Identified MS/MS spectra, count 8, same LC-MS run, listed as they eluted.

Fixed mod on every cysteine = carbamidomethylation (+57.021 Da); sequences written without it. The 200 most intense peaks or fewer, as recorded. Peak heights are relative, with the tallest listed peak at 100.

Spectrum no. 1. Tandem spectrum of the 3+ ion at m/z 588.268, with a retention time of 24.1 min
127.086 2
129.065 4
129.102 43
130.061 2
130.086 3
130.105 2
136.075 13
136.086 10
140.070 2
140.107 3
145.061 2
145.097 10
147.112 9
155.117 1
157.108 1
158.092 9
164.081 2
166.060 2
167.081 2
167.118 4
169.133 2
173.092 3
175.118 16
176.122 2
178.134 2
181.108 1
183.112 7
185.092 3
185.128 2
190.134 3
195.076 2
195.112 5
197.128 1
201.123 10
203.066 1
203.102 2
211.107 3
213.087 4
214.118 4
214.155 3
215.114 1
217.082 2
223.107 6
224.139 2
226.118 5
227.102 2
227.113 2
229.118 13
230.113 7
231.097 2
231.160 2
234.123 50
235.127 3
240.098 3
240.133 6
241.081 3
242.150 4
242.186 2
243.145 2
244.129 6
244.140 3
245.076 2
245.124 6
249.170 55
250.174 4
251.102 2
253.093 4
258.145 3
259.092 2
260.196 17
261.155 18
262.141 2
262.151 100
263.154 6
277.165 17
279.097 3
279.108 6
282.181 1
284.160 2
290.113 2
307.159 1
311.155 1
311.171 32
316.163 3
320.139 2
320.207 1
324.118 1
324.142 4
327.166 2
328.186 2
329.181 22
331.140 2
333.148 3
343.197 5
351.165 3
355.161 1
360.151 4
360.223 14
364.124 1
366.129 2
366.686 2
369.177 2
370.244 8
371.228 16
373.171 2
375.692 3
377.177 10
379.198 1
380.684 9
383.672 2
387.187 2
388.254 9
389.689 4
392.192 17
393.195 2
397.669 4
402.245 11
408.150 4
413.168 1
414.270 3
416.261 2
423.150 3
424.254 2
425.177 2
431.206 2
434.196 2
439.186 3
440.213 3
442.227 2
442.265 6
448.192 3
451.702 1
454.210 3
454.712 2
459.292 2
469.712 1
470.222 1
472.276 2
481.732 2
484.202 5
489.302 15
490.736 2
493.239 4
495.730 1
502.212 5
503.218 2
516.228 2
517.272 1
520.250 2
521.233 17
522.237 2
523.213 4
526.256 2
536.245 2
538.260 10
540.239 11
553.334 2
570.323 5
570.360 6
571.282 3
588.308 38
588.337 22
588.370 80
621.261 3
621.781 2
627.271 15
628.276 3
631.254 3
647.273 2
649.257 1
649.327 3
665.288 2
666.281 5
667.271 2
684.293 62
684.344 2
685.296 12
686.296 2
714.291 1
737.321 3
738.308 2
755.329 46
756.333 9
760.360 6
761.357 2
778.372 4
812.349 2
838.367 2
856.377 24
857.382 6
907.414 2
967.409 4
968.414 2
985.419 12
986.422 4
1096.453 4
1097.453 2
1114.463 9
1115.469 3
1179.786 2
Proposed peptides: {"[+26.0157]-LHDEKEETAGSYDSR": 0.90}
PTMs: an acetaldehyde adduct on the N-terminus
Calculated monoisotopic mass: 1761.7806 Da
Bonds covered: 14 of 14
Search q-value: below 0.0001
Interpreted peaks:
- 262.151: y2
- 684.293: y6
- 249.170: a2
- 755.329: y7
- 856.377: y8
- 392.192: b3
- 521.233: b4
- 277.165: b2
- 175.118: y1
- 627.271: y5
- 136.075: Y immonium
- 685.296: y6 iso1
- 985.419: y9
- 540.239: y4
- 377.177: y3
- 145.097: internal-TA-CO
- 380.684: b6-H2O 2+
- 158.092: y1-NH3
- 1114.463: y10
- 756.333: y7 iso1
- 230.113: internal-TAG
- 245.124: y2-NH3
- 263.154: y2 iso1
- 857.382: y8 iso1
- 223.107: internal-SY-CO
- 760.360: b6-H2O
- 240.133: internal-EK-H2O
- 666.281: y6-H2O
- 502.212: internal-DEKE
- 360.151: y3-NH3
- 129.065: internal-AG
- 986.422: y9 iso1
- 1096.453: y10-H2O
- 493.239: a4
- 778.372: b6
- 213.087: internal-ET-H2O
- 523.213: y4-NH3
- 253.093: internal-HD
- 250.174: a2 iso1
- 389.689: b6 2+
- 967.409: y9-H2O
- 316.163: b5-H2O 2+
- 279.097: internal-YD
- 244.140: y2-H2O
- 173.092: internal-TA
- 140.107: b1
- 737.321: y7-H2O
- 1115.469: y10 iso1
- 649.327: b5
- 241.081: internal-EE-H2O
- 454.210: b7 2+
- 258.145: internal-EK
- 628.276: y5 iso1
- 423.150: internal-GSYD
- 231.097: internal-ET
- 812.349: y14 2+
- 393.195: b3 iso1
- 522.237: b4 iso1
- 373.171: internal-DEK
- 245.076: internal-DE
- 203.102: internal-ET-CO
- 259.092: internal-EE
- 387.187: internal-EKE
- 251.102: internal-SY
- 366.129: internal-SYD
- 621.781: y11 2+
- 968.414: y9-H2O iso1
- 907.414: b7
- 369.177: internal-EKE-H2O
- 838.367: y8-H2O
- 454.712: b7 2+ iso1
- 217.082: internal-DE-CO
- 686.296: y6 iso2
- 176.122: y1 iso1
- 667.271: y6-NH3
- 503.218: internal-DEKE iso1
- 738.308: y7-NH3
- 1097.453: y10-H2O iso1
- 516.228: internal-EKEE
- 145.061: internal-GS
- 761.357: b6-H2O iso1
- 355.161: internal-DEK-H2O
- 203.066: internal-DS
- 495.730: b8-H2O 2+
- 157.108: y1-H2O

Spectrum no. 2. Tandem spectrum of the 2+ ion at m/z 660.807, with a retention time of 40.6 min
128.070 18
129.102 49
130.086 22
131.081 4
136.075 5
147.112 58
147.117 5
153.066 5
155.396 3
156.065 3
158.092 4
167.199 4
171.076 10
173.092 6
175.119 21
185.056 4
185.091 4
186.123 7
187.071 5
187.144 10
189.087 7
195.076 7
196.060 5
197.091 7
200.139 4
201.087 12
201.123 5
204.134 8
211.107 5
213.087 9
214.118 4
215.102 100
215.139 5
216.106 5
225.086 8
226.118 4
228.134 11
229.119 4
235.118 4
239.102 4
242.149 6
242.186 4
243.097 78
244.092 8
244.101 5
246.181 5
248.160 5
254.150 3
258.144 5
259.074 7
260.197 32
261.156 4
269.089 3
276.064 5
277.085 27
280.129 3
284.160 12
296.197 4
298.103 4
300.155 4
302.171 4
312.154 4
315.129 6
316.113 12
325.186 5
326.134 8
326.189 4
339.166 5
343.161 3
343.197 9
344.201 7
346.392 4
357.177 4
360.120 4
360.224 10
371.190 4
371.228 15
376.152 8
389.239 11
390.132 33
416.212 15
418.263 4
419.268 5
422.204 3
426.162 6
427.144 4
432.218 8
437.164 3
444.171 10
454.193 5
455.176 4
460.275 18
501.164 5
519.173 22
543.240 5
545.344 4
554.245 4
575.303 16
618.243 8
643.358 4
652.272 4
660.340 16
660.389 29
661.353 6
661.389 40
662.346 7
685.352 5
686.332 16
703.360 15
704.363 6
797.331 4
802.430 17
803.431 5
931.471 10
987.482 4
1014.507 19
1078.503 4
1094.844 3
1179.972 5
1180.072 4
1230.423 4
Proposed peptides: {"[+26.0157]-SEM[+15.9949]EVQDAELK": 0.90}
PTMs: an acetaldehyde adduct on the N-terminus and oxidation on M3
Calculated monoisotopic mass: 1319.5915 Da
Bonds covered: 9 of 10
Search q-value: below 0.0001
Interpreted peaks:
- 215.102: a2
- 243.097: b2
- 147.112: y1
- 129.102: y1-H2O
- 390.132: b3
- 260.197: y2
- 277.085: internal-EM[+15.9949]
- 130.086: y1-NH3
- 519.173: b4
- 1014.507: y9-CH4SO
- 460.275: y4
- 802.430: y7
- 686.332: y6-NH3
- 575.303: y5
- 371.228: y3-H2O
- 703.360: y6
- 316.113: internal-DAE
- 201.087: internal-AE
- 389.239: y3
- 228.134: internal-VQ
- 444.171: internal-QDAE
- 931.471: y8
- 225.086: b2-H2O
- 244.092: internal-QD
- 376.152: internal-M[+15.9949]EV
- 326.134: b3-CH4SO
- 618.243: b5
- 259.074: internal-EM[+15.9949]-H2O
- 173.092: internal-AE-CO
- 315.129: internal-QDA
- 704.363: y6 iso1
- 244.101: b2 iso1
- 216.106: a2 iso1
- 201.123: internal-EV-CO
- 339.166: internal-EVQ-H2O
- 187.071: internal-DA
- 685.352: y6-H2O
- 211.107: internal-EV-H2O
- 803.431: y7 iso1
- 501.164: b4-H2O
- 455.176: b4-CH4SO
- 554.245: b5-CH4SO
- 229.119: internal-EV
- 1078.503: y9
- 357.177: internal-EVQ
- 200.139: internal-VQ-CO
- 797.331: b7-CH4SO
- 242.186: y2-H2O
- 298.103: internal-DAE-H2O
- 343.161: internal-VQD

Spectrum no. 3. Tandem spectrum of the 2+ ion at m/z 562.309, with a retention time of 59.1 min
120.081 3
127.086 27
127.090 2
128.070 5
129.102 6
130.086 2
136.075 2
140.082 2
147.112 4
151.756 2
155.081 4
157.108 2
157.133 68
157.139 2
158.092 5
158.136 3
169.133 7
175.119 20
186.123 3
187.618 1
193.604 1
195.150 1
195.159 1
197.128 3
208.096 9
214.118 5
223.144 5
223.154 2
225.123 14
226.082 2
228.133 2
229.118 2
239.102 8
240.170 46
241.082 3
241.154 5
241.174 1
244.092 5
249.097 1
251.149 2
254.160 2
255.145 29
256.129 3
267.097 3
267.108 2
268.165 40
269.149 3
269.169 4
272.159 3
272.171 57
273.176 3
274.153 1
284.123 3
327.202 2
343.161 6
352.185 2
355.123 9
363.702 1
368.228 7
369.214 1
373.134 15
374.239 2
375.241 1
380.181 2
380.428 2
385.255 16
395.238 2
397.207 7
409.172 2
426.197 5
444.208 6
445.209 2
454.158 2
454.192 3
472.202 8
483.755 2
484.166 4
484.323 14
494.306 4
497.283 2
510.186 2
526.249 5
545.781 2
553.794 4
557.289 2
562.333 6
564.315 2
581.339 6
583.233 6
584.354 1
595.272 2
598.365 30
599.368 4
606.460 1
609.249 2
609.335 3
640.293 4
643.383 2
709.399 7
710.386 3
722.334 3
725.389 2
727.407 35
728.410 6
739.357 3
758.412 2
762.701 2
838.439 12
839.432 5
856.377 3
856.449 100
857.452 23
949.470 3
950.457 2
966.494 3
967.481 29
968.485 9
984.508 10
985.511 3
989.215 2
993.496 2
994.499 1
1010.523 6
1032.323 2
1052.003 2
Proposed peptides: {"[+26.0157]-IQEENVIPR": 0.85}
PTMs: an acetaldehyde adduct on the N-terminus
Calculated monoisotopic mass: 1122.6033 Da
Bonds covered: 8 of 8
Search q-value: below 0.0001
Interpreted peaks:
- 856.449: y7
- 272.171: y2
- 240.170: a2
- 268.165: b2
- 727.407: y6
- 598.365: y5
- 255.145: y2-NH3
- 967.481: y8-NH3
- 857.452: y7 iso1
- 175.119: y1
- 385.255: y3
- 373.134: internal-EEN
- 484.323: y4
- 838.439: y7-H2O
- 984.508: y8
- 355.123: internal-EEN-H2O
- 968.485: y8-NH3 iso1
- 472.202: internal-EENV
- 709.399: y6-H2O
- 397.207: b3
- 368.228: y3-NH3
- 728.410: y6 iso1
- 581.339: y5-NH3
- 343.161: internal-ENV
- 244.092: internal-EN
- 158.092: y1-NH3
- 526.249: b4
- 214.118: internal-NV
- 599.368: y5 iso1
- 553.794: precursor-NH3 2+
- 640.293: b5
- 269.169: b2 iso1
- 186.123: internal-NV-CO
- 966.494: y8-H2O
- 722.334: b6-NH3
- 739.357: b6
- 273.176: y2 iso1
- 985.511: y8 iso1
- 710.386: y6-NH3
- 380.181: b3-NH3
- 226.082: internal-EN-H2O
- 254.160: y2-H2O
- 483.755: y8-H2O 2+
- 157.108: y1-H2O
- 327.202: internal-NVI
- 241.174: a2 iso1
- 369.214: a3

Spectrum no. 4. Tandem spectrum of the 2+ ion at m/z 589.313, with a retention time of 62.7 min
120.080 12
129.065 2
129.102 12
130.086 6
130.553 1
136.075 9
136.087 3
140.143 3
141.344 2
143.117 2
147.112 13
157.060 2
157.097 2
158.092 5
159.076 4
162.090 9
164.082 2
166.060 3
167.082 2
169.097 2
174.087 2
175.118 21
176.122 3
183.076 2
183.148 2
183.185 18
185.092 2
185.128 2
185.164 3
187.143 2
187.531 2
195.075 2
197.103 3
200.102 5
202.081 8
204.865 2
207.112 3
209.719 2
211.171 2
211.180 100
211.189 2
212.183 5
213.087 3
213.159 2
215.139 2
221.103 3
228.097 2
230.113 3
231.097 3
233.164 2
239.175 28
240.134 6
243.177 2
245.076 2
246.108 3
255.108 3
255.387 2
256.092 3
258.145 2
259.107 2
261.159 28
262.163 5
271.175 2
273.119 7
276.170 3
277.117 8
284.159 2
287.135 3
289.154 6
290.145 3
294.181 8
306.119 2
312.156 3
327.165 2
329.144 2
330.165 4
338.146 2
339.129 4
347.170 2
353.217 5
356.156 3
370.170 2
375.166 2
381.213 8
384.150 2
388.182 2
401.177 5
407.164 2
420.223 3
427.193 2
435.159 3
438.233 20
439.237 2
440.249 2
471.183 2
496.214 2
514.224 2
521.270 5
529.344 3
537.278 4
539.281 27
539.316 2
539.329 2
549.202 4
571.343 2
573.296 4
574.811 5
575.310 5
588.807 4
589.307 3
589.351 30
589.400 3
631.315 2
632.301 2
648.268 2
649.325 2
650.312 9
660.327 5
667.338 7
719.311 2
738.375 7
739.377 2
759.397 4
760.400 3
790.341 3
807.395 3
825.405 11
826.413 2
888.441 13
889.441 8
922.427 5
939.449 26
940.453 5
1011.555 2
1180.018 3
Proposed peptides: {"[+26.0157]-IVNSAQTGSFK": 0.85}
PTMs: an acetaldehyde adduct on the N-terminus
Calculated monoisotopic mass: 1176.6139 Da
Bonds covered: 9 of 10
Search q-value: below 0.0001
Interpreted peaks:
- 211.180: a2
- 239.175: b2
- 539.281: y5
- 939.449: y9
- 438.233: y4
- 147.112: y1
- 120.080: F immonium
- 129.102: y1-H2O
- 825.405: y8
- 650.312: y6-NH3
- 294.181: y2
- 202.081: internal-NS
- 381.213: y3
- 738.375: y7
- 273.119: internal-NSA
- 667.338: y6
- 130.086: y1-NH3
- 940.453: y9 iso1
- 922.427: y9-NH3
- 401.177: internal-NSAQ
- 212.183: a2 iso1
- 353.217: b3
- 521.270: y5-H2O
- 200.102: internal-AQ
- 159.076: internal-SA
- 230.113: internal-QT
- 276.170: y2-H2O
- 246.108: internal-TGS
- 420.223: y4-H2O
- 807.395: y8-H2O
- 255.108: internal-NSA-H2O
- 287.135: internal-SAQ
- 739.377: y7 iso1
- 440.249: b4
- 228.097: internal-TGS-H2O
- 388.182: internal-SAQT
- 174.087: internal-NS-CO
- 826.413: y8 iso1
- 439.237: y4 iso1
- 649.325: y6-H2O

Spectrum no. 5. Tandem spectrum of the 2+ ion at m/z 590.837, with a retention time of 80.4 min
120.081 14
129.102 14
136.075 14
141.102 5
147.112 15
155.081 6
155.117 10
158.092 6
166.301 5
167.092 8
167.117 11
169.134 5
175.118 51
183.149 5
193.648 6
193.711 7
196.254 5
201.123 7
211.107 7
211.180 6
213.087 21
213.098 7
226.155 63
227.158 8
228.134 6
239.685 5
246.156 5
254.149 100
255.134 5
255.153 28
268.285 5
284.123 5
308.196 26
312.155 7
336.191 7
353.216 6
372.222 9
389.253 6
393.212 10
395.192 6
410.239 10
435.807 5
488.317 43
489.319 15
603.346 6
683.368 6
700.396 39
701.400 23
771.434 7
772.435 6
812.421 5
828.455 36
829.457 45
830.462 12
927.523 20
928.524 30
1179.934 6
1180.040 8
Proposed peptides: {"[+26.0157]-LNVGAPDVTLR": 0.85}
PTMs: an acetaldehyde adduct on the N-terminus
Calculated monoisotopic mass: 1179.6612 Da
Bonds covered: 8 of 10
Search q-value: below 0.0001
Interpreted peaks:
- 254.149: b2
- 226.155: a2
- 175.118: y1
- 488.317: y4
- 700.396: y6
- 828.455: y8
- 255.153: b2 iso1
- 701.400: y6 iso1
- 213.087: internal-PD
- 927.523: y9
- 489.319: y4 iso1
- 410.239: b4
- 393.212: b4-NH3
- 372.222: y3-NH3
- 227.158: a2 iso1
- 771.434: y7
- 336.191: b3-NH3
- 201.123: internal-VT
- 312.155: internal-PDV
- 353.216: b3
- 389.253: y3
- 683.368: y6-NH3
- 158.092: y1-NH3
- 603.346: y5
- 228.134: internal-VGA
- 772.435: y7 iso1
- 284.123: internal-APD

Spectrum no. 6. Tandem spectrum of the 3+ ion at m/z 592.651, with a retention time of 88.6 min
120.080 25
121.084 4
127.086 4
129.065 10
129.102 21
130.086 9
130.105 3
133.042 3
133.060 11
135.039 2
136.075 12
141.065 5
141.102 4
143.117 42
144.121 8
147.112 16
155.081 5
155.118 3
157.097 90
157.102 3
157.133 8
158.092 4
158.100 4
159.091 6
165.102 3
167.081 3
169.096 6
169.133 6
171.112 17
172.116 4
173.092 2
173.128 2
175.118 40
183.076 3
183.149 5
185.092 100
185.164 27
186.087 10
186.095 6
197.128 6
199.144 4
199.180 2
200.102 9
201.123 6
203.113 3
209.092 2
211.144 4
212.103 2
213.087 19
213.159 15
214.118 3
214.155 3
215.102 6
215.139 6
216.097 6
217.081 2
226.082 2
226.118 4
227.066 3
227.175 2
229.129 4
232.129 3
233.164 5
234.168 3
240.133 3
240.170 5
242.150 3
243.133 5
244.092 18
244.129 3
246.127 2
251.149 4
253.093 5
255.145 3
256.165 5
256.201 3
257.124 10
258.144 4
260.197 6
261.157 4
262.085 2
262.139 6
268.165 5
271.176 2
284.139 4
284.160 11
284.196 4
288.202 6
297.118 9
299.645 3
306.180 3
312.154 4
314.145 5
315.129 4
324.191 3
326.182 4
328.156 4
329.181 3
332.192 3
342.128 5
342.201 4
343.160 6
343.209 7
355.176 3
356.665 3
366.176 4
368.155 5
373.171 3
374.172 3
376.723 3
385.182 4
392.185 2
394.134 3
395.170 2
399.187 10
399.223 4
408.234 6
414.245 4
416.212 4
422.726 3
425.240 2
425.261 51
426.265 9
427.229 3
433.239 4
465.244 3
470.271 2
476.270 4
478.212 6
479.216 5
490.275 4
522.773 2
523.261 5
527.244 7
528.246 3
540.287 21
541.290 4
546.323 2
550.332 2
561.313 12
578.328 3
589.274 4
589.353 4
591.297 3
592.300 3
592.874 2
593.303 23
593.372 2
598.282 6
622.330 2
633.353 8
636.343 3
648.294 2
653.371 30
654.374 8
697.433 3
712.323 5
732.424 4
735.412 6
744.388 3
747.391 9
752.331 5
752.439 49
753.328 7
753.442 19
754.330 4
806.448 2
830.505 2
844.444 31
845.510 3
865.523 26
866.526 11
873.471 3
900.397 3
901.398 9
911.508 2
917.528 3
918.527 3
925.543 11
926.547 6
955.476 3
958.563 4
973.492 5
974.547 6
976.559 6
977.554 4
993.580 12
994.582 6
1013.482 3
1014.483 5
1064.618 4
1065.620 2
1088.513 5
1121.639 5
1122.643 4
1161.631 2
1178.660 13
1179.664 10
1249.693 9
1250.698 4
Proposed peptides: {"[+26.0157]-SAVDQAGGAQIVIDHLR": 0.85}
PTMs: an acetaldehyde adduct on the N-terminus
Calculated monoisotopic mass: 1774.9326 Da
Bonds covered: 15 of 16
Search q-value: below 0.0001
Interpreted peaks:
- 185.092: b2
- 157.097: a2
- 425.261: y3
- 752.439: y6
- 143.117: internal-AV-CO
- 175.118: y1
- 653.371: y5
- 185.164: internal-IV-CO
- 865.523: y7
- 540.287: y4
- 753.442: y6 iso1
- 244.092: internal-DQ
- 171.112: internal-AV
- 213.159: internal-IV
- 1178.660: y11
- 993.580: y8
- 866.526: y7 iso1
- 284.160: b3
- 399.187: b4
- 257.124: internal-QAG
- 1179.664: y11 iso1
- 186.087: internal-AGG
- 129.065: internal-AG
- 426.265: y3 iso1
- 200.102: internal-QA
- 1249.693: y12
- 654.374: y5 iso1
- 144.121: internal-AV-CO iso1
- 527.244: b5
- 598.282: b6
- 976.559: y8-NH3
- 994.582: y8 iso1
- 215.102: internal-VD
- 288.202: y2
- 216.097: internal-DQ-CO
- 343.160: internal-VDQ
- 186.095: b2 iso1
- 735.412: y6-NH3
- 408.234: y3-NH3
- 314.145: internal-QAGG
- 253.093: internal-DH
- 256.165: a3
- 1121.639: y10
- 712.323: b8
- 523.261: y4-NH3
- 172.116: internal-AV iso1
- 1250.698: y12 iso1
- 1122.643: y10 iso1
- 1064.618: y9
- 541.290: y4 iso1
- 315.129: internal-DQA
- 977.554: y8-NH3 iso1
- 366.176: internal-IDH
- 158.092: y1-NH3
- 251.149: internal-HL
- 214.155: internal-QI-CO
- 242.150: internal-QI
- 636.343: y5-NH3
- 465.244: internal-VIDH
- 376.723: y6 2+
- 167.081: b2-H2O
- 528.246: b5 iso1
- 271.176: y2-NH3
- 1065.620: y9 iso1
- 1161.631: y11-NH3

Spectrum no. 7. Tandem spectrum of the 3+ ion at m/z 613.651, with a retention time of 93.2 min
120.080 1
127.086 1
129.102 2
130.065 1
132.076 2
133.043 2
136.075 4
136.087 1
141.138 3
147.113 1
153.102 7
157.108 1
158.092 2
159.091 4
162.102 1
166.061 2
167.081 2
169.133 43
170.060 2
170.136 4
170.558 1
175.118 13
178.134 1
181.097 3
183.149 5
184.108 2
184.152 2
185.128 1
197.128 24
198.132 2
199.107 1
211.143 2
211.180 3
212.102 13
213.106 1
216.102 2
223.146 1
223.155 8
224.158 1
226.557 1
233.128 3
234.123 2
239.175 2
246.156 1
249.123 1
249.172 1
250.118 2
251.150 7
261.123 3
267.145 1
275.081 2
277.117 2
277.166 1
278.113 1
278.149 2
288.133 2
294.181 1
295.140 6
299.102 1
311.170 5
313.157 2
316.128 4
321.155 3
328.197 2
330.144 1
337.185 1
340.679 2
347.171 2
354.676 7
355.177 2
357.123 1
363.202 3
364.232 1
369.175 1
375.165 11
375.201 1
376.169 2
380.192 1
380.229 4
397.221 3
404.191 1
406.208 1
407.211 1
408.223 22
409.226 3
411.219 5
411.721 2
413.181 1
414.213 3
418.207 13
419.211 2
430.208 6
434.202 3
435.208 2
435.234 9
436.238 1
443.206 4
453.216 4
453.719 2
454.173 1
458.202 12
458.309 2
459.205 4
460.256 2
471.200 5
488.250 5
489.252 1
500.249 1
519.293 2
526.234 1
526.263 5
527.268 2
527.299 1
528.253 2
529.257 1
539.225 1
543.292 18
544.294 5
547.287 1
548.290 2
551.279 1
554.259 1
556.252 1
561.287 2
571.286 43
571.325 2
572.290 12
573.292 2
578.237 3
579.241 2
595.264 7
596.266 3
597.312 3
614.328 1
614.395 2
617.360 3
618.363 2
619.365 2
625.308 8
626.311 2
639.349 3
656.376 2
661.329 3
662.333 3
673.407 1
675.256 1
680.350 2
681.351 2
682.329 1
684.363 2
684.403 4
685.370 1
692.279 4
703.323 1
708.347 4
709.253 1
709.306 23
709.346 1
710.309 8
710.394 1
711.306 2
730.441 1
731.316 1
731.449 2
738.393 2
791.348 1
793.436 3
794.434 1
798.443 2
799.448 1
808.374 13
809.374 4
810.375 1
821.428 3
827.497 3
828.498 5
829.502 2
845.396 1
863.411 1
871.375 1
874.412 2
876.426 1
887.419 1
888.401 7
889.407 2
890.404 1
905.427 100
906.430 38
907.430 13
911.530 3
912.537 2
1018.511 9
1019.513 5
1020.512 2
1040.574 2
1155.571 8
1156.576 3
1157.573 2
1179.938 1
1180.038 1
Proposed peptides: {"[+26.0157]-LGPNYLHIPVNCPYR": 0.90}
PTMs: an acetaldehyde adduct on the N-terminus
Calculated monoisotopic mass: 1837.9298 Da
Bonds covered: 12 of 14
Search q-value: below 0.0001
Interpreted peaks:
- 905.427: y7
- 571.286: b5
- 169.133: a2
- 906.430: y7 iso1
- 197.128: b2
- 709.306: y5
- 408.223: b4
- 543.292: a5
- 175.118: y1
- 418.207: y3-NH3
- 907.430: y7 iso2
- 212.102: internal-PN
- 808.374: y6
- 572.290: b5 iso1
- 375.165: internal-PNY
- 1018.511: y8
- 435.234: y3
- 710.309: y5 iso1
- 223.155: internal-LH-CO
- 625.308: internal-PNYLH
- 1155.571: y9
- 595.264: y4
- 251.150: internal-LH
- 888.401: y7-NH3
- 311.170: internal-PVN
- 544.294: a5 iso1
- 1019.513: y8 iso1
- 471.200: internal-PVNC
- 411.219: b7 2+
- 183.149: internal-IP-CO
- 488.250: internal-PNYL
- 692.279: y5-NH3
- 453.216: y7 2+
- 809.374: y6 iso1
- 380.229: a4
- 136.075: Y immonium
- 170.136: a2 iso1
- 233.128: internal-PY-CO
- 578.237: y4-NH3
- 821.428: b7
- 1156.576: y9 iso1
- 261.123: internal-PY
- 596.266: y4 iso1
- 793.436: a7
- 321.155: y2-NH3
- 409.226: b4 iso1
- 414.213: internal-YLH
- 158.092: y1-NH3
- 198.132: b2 iso1
- 889.407: y7-NH3 iso1
- 626.311: internal-PNYLH iso1
- 250.118: internal-NY-CO
- 738.393: internal-PNYLHI
- 211.143: internal-IP
- 184.108: internal-PN-CO
- 376.169: internal-PNY iso1
- 1157.573: y9 iso2
- 275.081: internal-NC
- 528.253: internal-NYLH
- 411.721: b7 2+ iso1
- 711.306: y5 iso2
- 453.719: y7 2+ iso1
- 419.211: y3-NH3 iso1
- 573.292: b5 iso2
- 579.241: y4-NH3 iso1
- 1020.512: y8 iso2
- 184.152: internal-IP-CO iso1
- 133.043: C(cam) immonium
- 489.252: internal-PNYL iso1
- 554.259: b5-NH3
- 527.299: internal-YLHI
- 364.232: internal-LHI
- 278.113: internal-NY
- 436.238: y3 iso1
- 890.404: y7-NH3 iso2
- 810.375: y6 iso2
- 294.181: b3
- 731.316: internal-PVNCPY
- 791.348: y6-NH3
- 213.106: internal-PN iso1
- 529.257: internal-NYLH iso1
- 157.108: y1-H2O
- 794.434: a7 iso1
- 224.158: internal-LH-CO iso1

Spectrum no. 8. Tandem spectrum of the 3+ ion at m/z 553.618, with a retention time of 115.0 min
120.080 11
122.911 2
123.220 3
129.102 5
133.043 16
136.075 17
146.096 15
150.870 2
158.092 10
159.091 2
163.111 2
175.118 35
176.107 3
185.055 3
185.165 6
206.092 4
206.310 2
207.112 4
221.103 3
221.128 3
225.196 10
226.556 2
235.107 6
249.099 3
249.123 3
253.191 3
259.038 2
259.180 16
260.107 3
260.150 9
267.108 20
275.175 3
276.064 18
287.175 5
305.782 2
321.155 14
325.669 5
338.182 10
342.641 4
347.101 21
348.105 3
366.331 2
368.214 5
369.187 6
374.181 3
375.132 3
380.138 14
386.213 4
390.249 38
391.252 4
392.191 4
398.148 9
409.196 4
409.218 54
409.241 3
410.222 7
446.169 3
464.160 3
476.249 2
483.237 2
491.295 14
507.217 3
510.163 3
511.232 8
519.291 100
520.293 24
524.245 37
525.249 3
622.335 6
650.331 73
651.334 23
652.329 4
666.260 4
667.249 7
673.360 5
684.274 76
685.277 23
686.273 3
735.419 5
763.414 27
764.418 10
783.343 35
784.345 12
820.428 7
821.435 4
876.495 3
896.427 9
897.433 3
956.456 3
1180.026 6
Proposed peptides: {"[+26.0157]-LLHEMILVCDAYR": 0.90}
PTMs: an acetaldehyde adduct on the N-terminus
Calculated monoisotopic mass: 1657.8320 Da
Bonds covered: 11 of 12
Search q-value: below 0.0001
Interpreted peaks:
- 519.291: b4
- 684.274: y5
- 650.331: b5
- 409.218: y3
- 390.249: b3
- 524.245: y4
- 783.343: y6
- 175.118: y1
- 763.414: b6
- 520.293: b4 iso1
- 685.277: y5 iso1
- 651.334: b5 iso1
- 347.101: internal-CDA
- 267.108: internal-HE
- 276.064: internal-CD
- 136.075: Y immonium
- 133.043: C(cam) immonium
- 321.155: y2-NH3
- 491.295: a4
- 380.138: internal-HEM-H2O
- 784.345: y6 iso1
- 338.182: y2
- 158.092: y1-NH3
- 764.418: b6 iso1
- 225.196: a2
- 398.148: internal-HEM
- 896.427: y7
- 260.150: b4 2+
- 511.232: internal-LHEM
- 667.249: y5-NH3
- 410.222: y3 iso1
- 235.107: internal-AY
- 622.335: a5
- 735.419: a6
- 325.669: b5 2+
- 391.252: b3 iso1
- 342.641: y5 2+
- 207.112: internal-AY-CO
- 392.191: y3-NH3
- 666.260: y5-H2O
- 652.329: b11-H2O 2+
- 525.249: y4 iso1
- 375.132: internal-VCD
- 876.495: b7
- 897.433: y7 iso1
- 510.163: internal-CDAY
- 253.191: b2
- 507.217: y4-NH3
- 348.105: internal-CDA iso1
- 249.099: internal-HE-H2O
- 260.107: internal-VC
- 446.169: internal-VCDA

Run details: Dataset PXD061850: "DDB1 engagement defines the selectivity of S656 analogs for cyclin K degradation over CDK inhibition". organism=Homo sapiens. OCI-AML5 cells treated with DMSO or 8 µM S656 for 5 h, lysed in Triton X-100 buffer, trypsin digested; Q Exactive HF with FAIMS stepping six compensation voltages, m/z 540-661 window; PEAKS X Pro and DEP analysis. Recorded for this sample: strain: OCI-AML5; material: cells. enzyme=trypsin. Spectra were acquired by HCD fragmentation; the instrument was Q Exactive HF.